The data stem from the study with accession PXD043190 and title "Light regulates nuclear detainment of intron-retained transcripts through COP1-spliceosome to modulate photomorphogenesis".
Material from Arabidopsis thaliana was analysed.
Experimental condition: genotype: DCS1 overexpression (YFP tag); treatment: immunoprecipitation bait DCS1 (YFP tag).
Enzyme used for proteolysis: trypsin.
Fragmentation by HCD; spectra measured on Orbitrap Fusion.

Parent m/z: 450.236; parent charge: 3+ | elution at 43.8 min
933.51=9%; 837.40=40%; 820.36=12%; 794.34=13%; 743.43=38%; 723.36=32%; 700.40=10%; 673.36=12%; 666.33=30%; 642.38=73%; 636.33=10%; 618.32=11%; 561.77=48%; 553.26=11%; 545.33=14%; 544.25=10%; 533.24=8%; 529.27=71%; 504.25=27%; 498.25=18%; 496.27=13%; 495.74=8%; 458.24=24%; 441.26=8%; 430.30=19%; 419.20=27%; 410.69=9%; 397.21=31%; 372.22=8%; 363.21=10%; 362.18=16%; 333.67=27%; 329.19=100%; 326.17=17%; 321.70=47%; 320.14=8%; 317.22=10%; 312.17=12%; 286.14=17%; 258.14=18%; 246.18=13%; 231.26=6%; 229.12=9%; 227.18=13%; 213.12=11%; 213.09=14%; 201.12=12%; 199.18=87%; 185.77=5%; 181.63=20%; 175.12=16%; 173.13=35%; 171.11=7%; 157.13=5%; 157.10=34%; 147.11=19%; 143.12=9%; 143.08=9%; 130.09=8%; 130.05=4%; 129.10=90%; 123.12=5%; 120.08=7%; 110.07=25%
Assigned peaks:
mz,ion
175.12,y(1) +R
329.19,y(3) +PG
458.24,y(4) +E
529.27,y(5) +A
666.33,y(6) +H
333.67,y(6)^2
723.36,y(7) +G
362.18,y(7)^2
837.40,y(8) +N
419.20,y(8)^2
504.25,y(10)^2 +GL
561.77,y(11)^2 +D
618.32,y(12)^2 +L
227.18,b(2) +LL
312.17,y(3)-NH3
410.69,y(8)-NH3^2
495.74,y(10)-NH3^2
553.26,y(11)-NH3^2
199.18,a(2)
143.12,internal GL-CO
171.11,internal GL
201.12,internal LD-CO
229.12,internal LD
286.14,internal LDG
110.07,imm(H)
Peptide: LLDGLNGHAEPGR - 0.99
Bond coverage: 10 of 12
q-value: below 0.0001
Observed mass: 1347.686 Da